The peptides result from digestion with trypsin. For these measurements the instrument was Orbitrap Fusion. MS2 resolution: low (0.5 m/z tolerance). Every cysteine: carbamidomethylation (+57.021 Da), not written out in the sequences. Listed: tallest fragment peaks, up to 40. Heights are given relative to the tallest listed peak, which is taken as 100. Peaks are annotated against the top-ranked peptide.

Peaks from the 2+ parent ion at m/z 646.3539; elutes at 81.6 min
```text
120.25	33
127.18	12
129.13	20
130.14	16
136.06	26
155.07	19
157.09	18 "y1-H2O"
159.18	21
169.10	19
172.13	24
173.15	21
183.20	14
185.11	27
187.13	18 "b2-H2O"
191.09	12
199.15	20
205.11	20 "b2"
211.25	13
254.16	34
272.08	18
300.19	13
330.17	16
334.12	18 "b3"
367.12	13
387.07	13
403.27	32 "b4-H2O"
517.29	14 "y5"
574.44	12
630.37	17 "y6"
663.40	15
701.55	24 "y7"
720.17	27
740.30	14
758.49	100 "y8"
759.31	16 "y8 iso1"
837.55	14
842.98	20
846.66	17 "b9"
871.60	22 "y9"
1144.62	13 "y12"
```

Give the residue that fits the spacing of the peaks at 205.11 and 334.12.
That is a gap of 129.01, so it matches glutamate (E) (residue mass 129.04).

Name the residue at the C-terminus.
R (arginine).

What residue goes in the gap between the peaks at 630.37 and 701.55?
That is a gap of 71.18, so it matches alanine (A) (residue mass 71.04).

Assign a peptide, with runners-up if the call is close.
* FGESIGALASAIR (99%)

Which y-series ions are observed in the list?
y5, y6, y7, y8, y9 and y12.

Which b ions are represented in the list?
b2, b3 and b9.